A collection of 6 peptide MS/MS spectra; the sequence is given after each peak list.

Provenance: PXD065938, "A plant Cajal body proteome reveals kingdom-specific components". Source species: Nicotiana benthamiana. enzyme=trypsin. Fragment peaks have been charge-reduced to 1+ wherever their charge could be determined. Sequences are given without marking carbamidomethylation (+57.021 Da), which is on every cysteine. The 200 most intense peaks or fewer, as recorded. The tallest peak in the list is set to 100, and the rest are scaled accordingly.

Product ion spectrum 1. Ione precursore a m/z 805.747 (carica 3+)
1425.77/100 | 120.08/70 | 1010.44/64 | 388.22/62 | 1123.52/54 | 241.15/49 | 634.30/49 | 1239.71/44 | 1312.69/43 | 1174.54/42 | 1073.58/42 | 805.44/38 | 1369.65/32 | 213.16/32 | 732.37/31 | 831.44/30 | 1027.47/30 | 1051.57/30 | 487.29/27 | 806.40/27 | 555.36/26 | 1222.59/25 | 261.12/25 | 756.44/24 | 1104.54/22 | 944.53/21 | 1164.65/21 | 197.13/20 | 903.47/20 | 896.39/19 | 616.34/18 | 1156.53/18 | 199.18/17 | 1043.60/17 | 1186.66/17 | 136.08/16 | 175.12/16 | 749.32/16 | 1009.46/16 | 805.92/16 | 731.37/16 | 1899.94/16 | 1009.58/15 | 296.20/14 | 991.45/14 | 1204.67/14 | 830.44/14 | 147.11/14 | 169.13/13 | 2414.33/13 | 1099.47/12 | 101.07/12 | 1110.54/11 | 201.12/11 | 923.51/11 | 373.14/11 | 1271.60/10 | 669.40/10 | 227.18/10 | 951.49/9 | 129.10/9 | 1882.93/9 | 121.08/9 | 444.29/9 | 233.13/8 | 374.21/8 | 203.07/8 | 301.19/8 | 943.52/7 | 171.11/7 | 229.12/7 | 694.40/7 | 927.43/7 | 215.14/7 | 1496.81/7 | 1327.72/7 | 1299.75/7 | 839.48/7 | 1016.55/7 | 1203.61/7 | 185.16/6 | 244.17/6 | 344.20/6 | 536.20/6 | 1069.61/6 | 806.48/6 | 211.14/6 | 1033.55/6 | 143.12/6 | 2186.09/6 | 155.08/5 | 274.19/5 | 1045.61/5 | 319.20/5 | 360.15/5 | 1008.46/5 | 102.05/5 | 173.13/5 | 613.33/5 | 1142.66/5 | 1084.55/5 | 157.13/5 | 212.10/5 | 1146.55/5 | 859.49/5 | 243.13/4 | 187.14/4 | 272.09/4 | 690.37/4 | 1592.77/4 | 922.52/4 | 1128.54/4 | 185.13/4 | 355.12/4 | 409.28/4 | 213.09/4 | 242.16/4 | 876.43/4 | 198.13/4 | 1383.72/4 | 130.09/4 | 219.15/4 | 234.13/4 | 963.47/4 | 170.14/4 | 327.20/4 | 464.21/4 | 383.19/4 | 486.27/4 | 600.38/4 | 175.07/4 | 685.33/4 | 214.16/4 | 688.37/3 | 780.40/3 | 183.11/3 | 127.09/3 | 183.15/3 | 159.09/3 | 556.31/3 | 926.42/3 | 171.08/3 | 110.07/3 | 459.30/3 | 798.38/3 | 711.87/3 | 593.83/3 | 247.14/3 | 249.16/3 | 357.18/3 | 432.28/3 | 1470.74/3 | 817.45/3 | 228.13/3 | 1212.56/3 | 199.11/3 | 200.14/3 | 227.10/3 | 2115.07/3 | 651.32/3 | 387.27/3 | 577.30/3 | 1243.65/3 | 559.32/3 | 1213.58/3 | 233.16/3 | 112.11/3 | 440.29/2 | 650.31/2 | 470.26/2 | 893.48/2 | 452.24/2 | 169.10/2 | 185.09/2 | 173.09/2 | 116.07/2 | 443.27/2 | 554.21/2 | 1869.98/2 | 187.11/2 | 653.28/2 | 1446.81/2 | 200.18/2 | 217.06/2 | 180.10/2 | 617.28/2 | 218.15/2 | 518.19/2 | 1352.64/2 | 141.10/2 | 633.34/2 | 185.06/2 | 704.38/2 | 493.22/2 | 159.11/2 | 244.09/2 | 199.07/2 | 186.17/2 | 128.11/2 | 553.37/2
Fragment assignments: Q immonium = 101.07 | F immonium = 120.08 | F immonium isotope = 121.08 | Y immonium = 136.08 | a(2) = 175.07 | y(1) = 175.12 | b(2)-H2O = 185.06 | b(2) = 203.07 | b(3)-H2O = 272.09 | y(2) = 274.19 | b(4)-H2O = 373.14 | y(3) = 387.27 | y(8) 2+ = 452.24 | b(5)-H2O = 536.20 | b(5) = 554.21 | y(5) = 555.36 | y(11) 2+ = 593.83 | b(6) = 653.28 | y(6) = 669.40 | y(7) = 756.44 | y(8)-CH4SO = 839.48 | y(8) = 903.47 | y(10)-CH4SO = 1009.58 | y(9) = 1016.55 | y(10) = 1073.58 | y(11) = 1186.66 | y(12) = 1299.75 | y(13) = 1446.81
Interpretation: DSSTYVSTQFLLGLM(+15.99)SNPALVR (confidence 99%)
Cleavages seen: 15 of 21
Precursor neutral mass: 2414.219 Da
Residues the ladder does not order: D1-S2, S3-Y5, S7-Q9, P18-A19

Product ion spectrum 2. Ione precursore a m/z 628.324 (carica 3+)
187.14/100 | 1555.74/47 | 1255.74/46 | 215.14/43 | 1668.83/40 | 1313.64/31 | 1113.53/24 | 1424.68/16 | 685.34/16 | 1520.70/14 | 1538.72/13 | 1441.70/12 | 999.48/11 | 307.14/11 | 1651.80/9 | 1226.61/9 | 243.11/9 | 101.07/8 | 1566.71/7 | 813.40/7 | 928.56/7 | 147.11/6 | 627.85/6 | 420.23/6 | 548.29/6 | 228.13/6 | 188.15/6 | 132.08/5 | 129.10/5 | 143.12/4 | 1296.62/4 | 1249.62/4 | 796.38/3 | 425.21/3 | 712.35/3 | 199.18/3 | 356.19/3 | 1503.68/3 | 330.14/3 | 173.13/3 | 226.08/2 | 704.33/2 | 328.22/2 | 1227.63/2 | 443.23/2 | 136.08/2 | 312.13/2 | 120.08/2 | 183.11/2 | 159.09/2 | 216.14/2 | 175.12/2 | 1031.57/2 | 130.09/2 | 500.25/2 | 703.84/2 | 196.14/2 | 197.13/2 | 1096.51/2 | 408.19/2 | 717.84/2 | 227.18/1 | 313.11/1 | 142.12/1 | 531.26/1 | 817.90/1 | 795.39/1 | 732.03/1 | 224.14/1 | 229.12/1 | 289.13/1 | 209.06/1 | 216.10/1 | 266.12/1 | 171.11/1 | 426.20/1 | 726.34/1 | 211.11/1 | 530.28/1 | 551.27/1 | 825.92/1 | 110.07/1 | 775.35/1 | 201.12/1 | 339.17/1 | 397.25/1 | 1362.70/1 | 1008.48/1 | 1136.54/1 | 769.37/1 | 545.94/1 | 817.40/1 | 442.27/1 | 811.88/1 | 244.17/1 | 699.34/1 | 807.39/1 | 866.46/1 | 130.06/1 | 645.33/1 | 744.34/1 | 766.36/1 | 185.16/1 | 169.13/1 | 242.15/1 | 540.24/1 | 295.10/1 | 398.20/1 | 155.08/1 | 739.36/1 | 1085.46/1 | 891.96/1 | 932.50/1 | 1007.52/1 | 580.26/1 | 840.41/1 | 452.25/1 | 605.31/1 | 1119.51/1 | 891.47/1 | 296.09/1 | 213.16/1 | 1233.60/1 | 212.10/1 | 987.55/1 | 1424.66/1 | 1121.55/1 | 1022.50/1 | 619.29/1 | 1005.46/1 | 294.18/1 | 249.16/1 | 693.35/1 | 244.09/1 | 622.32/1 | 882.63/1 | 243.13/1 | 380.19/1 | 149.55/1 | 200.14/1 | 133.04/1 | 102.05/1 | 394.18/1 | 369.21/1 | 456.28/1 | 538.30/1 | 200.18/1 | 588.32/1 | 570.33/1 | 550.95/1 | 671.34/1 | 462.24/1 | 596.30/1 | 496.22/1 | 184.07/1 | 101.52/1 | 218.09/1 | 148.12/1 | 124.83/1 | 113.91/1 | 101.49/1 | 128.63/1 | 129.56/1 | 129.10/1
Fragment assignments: Q immonium = 101.07 | H immonium = 110.07 | y(1)-H2O = 129.10 | y(1)-NH3 = 130.09 | C(cam) immonium = 133.04 | y(1) = 147.11 | y(1) isotope = 148.12 | W immonium = 159.09 | internal SL-CO = 173.13 | internal SL-H2O = 183.11 | a(2) = 187.14 | a(2) isotope = 188.15 | b(2)-H2O = 197.13 | internal LI-CO = 199.18 | internal IN-CO = 200.14 | internal LI-CO isotope = 200.18 | internal SL = 201.12 | b(2) = 215.14 | internal QS = 216.10 | b(2) isotope = 216.14 | internal LI = 227.18 | internal IN = 228.13 | internal QL = 242.15 | internal NQ = 243.11 | internal QH = 266.12 | y(2)-H2O = 289.13 | y(2) = 307.14 | internal NQS-H2O = 312.13 | b(3) = 328.22 | internal NQS = 330.14 | internal INQ = 356.19 | internal QHQ = 394.18 | y(3) = 420.23 | b(4) = 442.27 | internal INQS = 443.23 | y(7) 2+ = 500.25 | y(4)-H2O = 530.28 | y(4)-NH3 = 531.26 | y(4) = 548.29 | b(5) = 570.33 | internal WQHQ = 580.26 | parent-H2O 3+ = 622.32 | y(5) = 685.34 | y(11)-H2O 2+ = 712.35 | y(12)-H2O 2+ = 769.37 | y(6)-NH3 = 796.38 | y(6) = 813.40 | y(13)-H2O 2+ = 825.92 | y(7) = 999.48 | y(8) = 1113.53 | y(9) = 1226.61 | y(10)-NH3 = 1296.62 | y(10) = 1313.64 | y(11)-NH3 = 1424.68 | y(11) = 1441.70 | y(12)-NH3 = 1538.72 | y(12) = 1555.74 | y(13)-NH3 = 1651.80 | y(13) = 1668.83
Interpretation: TLINQSLNWQHQLCK (confidence 99%)
Cleavages seen: 13 of 14
Precursor neutral mass: 1881.950 Da
Residues the ladder does not order: T1-L2

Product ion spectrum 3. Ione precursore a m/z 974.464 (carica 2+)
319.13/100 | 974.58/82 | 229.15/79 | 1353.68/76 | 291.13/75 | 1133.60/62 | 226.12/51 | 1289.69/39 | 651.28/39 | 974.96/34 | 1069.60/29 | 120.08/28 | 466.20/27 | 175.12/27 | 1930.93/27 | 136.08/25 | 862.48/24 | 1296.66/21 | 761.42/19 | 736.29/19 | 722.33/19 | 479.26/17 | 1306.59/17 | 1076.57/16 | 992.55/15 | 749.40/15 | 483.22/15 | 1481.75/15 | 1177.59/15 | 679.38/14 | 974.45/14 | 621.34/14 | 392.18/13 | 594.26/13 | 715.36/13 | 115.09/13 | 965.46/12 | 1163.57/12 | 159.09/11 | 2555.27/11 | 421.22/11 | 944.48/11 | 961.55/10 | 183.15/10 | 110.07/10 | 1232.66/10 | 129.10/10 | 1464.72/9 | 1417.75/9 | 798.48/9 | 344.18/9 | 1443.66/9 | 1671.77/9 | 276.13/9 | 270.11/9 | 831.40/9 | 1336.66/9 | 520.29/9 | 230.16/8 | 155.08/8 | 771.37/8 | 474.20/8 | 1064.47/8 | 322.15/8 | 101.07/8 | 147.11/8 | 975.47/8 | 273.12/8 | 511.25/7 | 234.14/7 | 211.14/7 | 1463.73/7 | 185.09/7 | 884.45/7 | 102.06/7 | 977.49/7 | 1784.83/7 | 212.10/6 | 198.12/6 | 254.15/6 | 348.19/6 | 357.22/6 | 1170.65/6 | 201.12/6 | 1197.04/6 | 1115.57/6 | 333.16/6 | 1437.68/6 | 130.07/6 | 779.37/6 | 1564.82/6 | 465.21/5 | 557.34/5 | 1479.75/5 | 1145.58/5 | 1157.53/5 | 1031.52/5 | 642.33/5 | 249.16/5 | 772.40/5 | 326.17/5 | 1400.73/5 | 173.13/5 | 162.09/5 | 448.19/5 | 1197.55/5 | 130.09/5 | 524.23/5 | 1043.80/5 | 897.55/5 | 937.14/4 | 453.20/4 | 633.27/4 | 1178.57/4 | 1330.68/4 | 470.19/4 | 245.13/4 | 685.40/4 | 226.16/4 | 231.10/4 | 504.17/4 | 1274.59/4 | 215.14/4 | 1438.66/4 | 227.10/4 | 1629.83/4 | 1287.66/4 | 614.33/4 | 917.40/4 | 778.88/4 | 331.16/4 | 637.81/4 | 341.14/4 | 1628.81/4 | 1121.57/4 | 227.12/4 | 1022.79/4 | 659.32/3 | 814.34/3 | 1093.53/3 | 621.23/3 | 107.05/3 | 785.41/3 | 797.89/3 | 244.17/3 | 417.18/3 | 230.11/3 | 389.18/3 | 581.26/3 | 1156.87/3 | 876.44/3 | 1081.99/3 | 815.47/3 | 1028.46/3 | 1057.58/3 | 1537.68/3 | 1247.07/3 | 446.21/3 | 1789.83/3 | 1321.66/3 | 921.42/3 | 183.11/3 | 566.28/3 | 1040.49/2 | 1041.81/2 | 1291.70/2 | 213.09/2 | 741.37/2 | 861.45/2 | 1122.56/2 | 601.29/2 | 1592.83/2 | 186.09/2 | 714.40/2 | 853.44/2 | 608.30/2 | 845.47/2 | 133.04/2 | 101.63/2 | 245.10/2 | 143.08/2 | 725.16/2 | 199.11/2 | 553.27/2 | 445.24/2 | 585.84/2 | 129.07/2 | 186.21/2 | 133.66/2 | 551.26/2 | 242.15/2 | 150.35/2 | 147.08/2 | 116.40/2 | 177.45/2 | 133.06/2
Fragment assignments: E immonium = 102.06 | H immonium = 110.07 | F immonium = 120.08 | y(1)-H2O = 129.10 | y(1)-NH3 = 130.09 | Y immonium = 136.08 | y(1) = 147.11 | y(2) = 234.14 | a(2) = 249.16 | y(3)-NH3 = 331.16 | y(3) = 348.19 | b(3) = 392.18 | y(4) = 511.25 | y(8)-NH3 2+ = 524.23 | a(5) = 614.33 | b(10) 2+ = 637.81 | b(5) = 642.33 | y(11) 2+ = 722.33 | b(6) = 771.37 | y(12) 2+ = 778.88 | b(7) = 884.45 | y(7) = 917.40 | parent-H2O 2+ = 965.46 | b(8) = 1031.52 | y(8) = 1064.47 | b(9) = 1145.58 | b(10) = 1274.59 | y(10) = 1306.59 | b(11) = 1437.68 | y(11) = 1443.66 | y(13) = 1671.77 | y(14) = 1784.83
Interpretation: YLDLHELFNEYYNSK (confidence 99%)
Cleavages seen: 14 of 14
Precursor neutral mass: 1946.913 Da
Residues the ladder does not order: none

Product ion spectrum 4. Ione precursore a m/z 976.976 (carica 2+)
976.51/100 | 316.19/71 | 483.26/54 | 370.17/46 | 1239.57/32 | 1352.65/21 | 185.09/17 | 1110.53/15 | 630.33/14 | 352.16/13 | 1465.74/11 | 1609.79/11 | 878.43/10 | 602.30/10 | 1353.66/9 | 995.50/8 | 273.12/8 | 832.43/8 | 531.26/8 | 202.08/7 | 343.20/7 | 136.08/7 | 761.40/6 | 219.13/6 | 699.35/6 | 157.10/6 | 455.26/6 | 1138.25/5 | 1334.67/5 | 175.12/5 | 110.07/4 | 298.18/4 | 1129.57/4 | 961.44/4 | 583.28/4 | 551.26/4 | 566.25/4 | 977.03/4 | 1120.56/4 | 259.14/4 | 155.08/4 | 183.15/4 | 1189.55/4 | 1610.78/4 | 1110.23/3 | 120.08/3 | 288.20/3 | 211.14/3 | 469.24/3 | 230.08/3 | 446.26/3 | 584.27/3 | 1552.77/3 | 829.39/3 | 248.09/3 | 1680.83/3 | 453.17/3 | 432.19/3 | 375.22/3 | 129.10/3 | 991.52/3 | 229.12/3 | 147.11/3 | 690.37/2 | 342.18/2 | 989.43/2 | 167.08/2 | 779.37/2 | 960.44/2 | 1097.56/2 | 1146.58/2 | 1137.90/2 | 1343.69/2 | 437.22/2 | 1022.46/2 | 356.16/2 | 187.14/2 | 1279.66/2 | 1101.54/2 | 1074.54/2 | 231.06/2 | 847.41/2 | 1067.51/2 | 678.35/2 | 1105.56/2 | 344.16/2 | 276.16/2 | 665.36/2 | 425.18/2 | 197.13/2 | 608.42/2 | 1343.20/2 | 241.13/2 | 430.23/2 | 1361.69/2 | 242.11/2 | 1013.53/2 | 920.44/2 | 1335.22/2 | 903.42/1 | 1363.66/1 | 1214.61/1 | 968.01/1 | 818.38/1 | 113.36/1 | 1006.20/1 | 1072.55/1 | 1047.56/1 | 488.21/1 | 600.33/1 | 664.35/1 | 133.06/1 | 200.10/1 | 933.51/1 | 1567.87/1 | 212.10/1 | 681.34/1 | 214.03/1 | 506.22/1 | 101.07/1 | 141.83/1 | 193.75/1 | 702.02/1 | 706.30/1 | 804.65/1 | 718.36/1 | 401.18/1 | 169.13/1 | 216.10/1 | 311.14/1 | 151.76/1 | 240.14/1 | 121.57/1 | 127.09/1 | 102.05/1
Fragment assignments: E immonium = 102.05 | Y immonium = 136.08 | y(1) = 175.12 | internal AAG = 200.10 | b(2) = 202.08 | internal AGS = 216.10 | b(3) = 273.12 | y(2) = 288.20 | b(4) = 344.16 | b(5) = 401.18 | b(6) = 488.21 | b(7)-H2O = 583.28 | b(7)-NH3 = 584.27 | y(5) = 690.37 | y(6) = 761.40 | y(7) = 832.43 | y(8) = 995.50 | y(9) = 1110.53 | y(10) = 1239.57 | y(11) = 1352.65 | y(11) isotope = 1353.66 | y(12) = 1465.74 | y(13) = 1552.77 | y(14) = 1609.79 | y(15) = 1680.83
Interpretation: SNAAGSLIEDYAACLELR (confidence 99%)
Cleavages seen: 14 of 17
Precursor neutral mass: 1951.937 Da
Residues the ladder does not order: S1-N2, C14-E16

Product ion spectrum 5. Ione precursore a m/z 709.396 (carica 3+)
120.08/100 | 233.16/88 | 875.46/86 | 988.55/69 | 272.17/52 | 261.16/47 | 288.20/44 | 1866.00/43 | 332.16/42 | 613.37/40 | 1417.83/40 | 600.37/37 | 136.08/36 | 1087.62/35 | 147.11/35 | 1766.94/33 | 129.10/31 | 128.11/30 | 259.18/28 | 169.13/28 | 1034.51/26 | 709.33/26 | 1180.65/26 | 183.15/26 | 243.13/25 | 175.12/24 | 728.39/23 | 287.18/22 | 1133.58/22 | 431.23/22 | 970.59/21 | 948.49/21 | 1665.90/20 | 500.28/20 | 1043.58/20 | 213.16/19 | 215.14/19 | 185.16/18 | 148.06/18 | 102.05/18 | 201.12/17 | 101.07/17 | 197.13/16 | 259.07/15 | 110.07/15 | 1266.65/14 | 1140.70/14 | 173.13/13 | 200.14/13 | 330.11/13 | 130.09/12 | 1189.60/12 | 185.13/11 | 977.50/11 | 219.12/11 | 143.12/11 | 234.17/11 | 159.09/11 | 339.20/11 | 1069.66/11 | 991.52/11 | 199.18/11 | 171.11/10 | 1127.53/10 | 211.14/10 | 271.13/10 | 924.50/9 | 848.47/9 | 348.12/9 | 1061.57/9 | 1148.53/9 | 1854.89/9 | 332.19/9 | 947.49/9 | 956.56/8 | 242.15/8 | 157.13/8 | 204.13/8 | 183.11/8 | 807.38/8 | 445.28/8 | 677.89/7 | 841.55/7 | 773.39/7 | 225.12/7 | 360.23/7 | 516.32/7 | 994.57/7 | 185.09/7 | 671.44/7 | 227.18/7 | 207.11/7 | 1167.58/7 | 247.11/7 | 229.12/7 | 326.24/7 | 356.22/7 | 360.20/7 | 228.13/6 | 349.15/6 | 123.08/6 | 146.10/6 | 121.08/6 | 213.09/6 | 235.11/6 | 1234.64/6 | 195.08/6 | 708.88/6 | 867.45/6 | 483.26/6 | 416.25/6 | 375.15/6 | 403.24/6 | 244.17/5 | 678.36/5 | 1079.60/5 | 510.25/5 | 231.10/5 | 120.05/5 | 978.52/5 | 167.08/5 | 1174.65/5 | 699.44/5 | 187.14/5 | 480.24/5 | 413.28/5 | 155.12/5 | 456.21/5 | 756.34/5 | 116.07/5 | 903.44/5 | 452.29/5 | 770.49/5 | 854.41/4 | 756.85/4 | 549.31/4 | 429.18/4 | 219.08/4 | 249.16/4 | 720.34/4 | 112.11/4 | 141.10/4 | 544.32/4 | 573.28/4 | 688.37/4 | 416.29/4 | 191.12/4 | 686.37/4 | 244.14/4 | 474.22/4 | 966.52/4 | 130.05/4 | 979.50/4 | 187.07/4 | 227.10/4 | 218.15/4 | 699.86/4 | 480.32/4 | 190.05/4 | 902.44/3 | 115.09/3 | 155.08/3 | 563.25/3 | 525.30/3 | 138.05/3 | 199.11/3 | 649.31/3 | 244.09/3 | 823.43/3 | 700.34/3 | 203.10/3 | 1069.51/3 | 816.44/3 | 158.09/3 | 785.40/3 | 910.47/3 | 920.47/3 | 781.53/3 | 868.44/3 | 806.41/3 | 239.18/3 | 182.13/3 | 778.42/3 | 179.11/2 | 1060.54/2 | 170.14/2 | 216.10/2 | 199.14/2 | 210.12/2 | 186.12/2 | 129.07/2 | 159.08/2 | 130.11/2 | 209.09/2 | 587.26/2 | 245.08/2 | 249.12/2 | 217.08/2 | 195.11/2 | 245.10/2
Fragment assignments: H immonium = 110.07 | F immonium = 120.08 | F immonium isotope = 121.08 | y(1)-H2O = 129.10 | y(1)-NH3 = 130.09 | y(1)-H2O isotope = 130.11 | y(1) = 147.11 | W immonium = 159.09 | a(2) = 233.16 | a(2) isotope = 234.17 | b(2) = 261.16 | b(3) = 360.23 | internal TSAD = 375.15 | y(4) = 416.29 | y(6) = 600.37 | y(7) = 699.44 | y(17)-NH3 2+ = 875.46 | y(18)-H2O 2+ = 924.50 | y(9) = 956.56 | y(10) = 1043.58 | y(11) = 1180.65 | y(16) = 1665.90 | y(17) = 1766.94 | y(18) = 1866.00
Interpretation: FIVTSADVLHSWAVPSLGVK (confidence 90%)
Cleavages seen: 10 of 19
From protein: Cytochrome c oxidase subunit 2 (cox2, Q5MA02)
Residues: 178-197
Precursor neutral mass: 2125.166 Da
Residues the ladder does not order: F1-I2, S5-L9, W12-A13, P15-S16, L17-V19

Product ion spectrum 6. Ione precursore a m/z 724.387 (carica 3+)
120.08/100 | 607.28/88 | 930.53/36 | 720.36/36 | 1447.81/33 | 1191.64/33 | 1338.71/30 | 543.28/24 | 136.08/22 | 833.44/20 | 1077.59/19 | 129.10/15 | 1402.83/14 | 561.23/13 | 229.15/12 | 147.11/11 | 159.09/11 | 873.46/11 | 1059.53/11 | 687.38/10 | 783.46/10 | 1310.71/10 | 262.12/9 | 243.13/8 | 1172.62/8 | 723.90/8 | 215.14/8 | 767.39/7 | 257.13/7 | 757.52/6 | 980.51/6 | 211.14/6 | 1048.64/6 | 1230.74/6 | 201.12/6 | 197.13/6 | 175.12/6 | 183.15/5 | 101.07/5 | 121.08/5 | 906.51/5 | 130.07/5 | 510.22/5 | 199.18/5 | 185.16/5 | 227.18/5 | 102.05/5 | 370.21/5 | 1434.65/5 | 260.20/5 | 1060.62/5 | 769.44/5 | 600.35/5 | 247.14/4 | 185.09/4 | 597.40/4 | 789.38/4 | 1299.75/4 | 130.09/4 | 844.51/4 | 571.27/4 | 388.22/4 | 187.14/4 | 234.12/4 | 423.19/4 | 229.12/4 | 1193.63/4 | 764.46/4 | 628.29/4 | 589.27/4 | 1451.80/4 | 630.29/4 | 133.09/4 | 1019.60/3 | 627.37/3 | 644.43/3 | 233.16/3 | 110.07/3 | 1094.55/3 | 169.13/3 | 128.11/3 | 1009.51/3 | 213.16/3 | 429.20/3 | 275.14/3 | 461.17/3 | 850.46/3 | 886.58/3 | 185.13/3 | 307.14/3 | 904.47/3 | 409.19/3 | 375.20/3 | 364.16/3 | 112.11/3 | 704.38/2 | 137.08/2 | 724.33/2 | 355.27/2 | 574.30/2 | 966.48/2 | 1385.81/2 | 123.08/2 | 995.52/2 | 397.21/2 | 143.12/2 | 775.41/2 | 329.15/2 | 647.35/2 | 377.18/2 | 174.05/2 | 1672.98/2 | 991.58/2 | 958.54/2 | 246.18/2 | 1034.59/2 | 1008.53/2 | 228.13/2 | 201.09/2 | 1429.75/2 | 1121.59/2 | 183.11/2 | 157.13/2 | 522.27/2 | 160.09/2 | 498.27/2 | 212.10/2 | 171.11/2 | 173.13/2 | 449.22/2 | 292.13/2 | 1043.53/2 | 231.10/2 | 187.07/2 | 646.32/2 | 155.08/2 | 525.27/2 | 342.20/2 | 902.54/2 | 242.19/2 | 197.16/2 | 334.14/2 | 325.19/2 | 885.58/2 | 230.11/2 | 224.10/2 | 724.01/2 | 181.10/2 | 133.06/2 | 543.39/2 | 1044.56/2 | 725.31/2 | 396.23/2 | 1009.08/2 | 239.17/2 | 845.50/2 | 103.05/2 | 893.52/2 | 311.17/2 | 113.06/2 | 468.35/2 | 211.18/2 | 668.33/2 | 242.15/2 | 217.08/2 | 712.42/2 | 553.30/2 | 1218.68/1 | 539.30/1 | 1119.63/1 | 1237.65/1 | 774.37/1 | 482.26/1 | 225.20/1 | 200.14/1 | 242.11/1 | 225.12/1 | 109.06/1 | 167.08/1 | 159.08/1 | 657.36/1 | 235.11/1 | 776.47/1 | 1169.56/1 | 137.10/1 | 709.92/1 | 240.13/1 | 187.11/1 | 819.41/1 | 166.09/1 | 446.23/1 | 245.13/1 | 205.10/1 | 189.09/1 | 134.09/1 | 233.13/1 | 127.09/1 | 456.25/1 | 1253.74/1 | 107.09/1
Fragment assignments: E immonium = 102.05 | F immonium = 120.08 | F immonium isotope = 121.08 | y(1)-H2O = 129.10 | y(1)-NH3 = 130.09 | y(1) = 147.11 | internal DA-CO = 159.08 | internal PS-H2O = 167.08 | b(3)-H2O 2+ = 169.13 | internal LP-CO = 183.15 | internal PS = 185.09 | internal DA = 187.07 | internal LI-CO = 199.18 | internal LP = 211.14 | internal LE-CO = 215.14 | internal LE-H2O = 225.12 | internal LI = 227.18 | internal FN-CO = 234.12 | b(2) = 242.19 | internal LE = 243.13 | internal FN = 262.12 | internal DAF = 334.14 | b(3) = 355.27 | internal NFL = 375.20 | internal FFN = 409.19 | y(3) = 423.19 | internal LEDA = 429.20 | y(4)-CH4SO = 446.23 | internal PSM(+15.99)E = 461.17 | b(4) = 468.35 | y(4) = 510.22 | b(9) 2+ = 539.30 | y(5)-CH4SO = 543.28 | y(5)-H2O = 589.27 | b(5) = 597.40 | y(5) = 607.28 | b(6) = 712.42 | y(6) = 720.36 | y(7)-CH4SO = 769.44 | b(7) = 783.46 | y(7) = 833.44 | a(8) = 902.54 | b(8) = 930.53 | y(8) = 980.51 | b(9) = 1077.59 | y(9) = 1094.55 | b(10) = 1191.64 | a(11) = 1310.71 | b(11) = 1338.71 | b(12) = 1451.80
Interpretation: KLILEDAFFNFLLPSM(+15.99)EK (confidence 99%)
Cleavages seen: 15 of 17
Precursor neutral mass: 2170.139 Da
Residues the ladder does not order: K1-L2, M16-E17